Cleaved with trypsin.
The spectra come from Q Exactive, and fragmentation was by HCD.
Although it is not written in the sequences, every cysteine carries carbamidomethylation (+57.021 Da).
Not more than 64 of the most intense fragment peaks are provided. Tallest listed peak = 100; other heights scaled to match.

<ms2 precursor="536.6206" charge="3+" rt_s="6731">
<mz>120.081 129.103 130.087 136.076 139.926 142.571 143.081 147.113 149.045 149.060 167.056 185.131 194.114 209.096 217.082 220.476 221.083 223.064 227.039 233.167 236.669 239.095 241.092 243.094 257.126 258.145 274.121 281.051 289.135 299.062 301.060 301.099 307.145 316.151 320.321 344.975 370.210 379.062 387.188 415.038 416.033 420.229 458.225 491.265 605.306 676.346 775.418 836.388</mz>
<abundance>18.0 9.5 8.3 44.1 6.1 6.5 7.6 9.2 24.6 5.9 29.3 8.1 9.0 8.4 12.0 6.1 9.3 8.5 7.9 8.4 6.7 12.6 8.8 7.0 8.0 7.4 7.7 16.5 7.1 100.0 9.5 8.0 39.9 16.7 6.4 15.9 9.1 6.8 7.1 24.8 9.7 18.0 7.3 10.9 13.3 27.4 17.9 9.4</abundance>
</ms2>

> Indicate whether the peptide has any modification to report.
None.

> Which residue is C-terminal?
That is lysine (K).

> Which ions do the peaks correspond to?
147.113 -> y1 +K, 307.145 -> y2 +C, 420.229 -> y3 +L, 491.265 -> y4 +A, 605.306 -> y5 +N, 676.346 -> y6 +A, 775.418 -> y7 +V, 143.081 -> b2 +AA, 458.225 -> b5 +SEV, 129.103 -> y1-H2O, 130.087 -> y1-NH3, 289.135 -> y2-H2O, 257.126 -> int ANA, 316.151 -> int SEV, 370.210 -> int ANAL, 387.188 -> int ASEV, 136.076 -> Y immonium

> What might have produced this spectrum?
AASEVLYVVANALCK
Match probability: 99%

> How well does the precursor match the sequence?
The computed m/z is 536.6202; the error is therefore +0.7 ppm.

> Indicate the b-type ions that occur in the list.
b2 and b5.

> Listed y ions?
y1, y2, y3, y4, y5, y6 and y7.

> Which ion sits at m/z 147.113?
Peak at m/z 147.113, assigned y1: the last residue (K), charge 1+.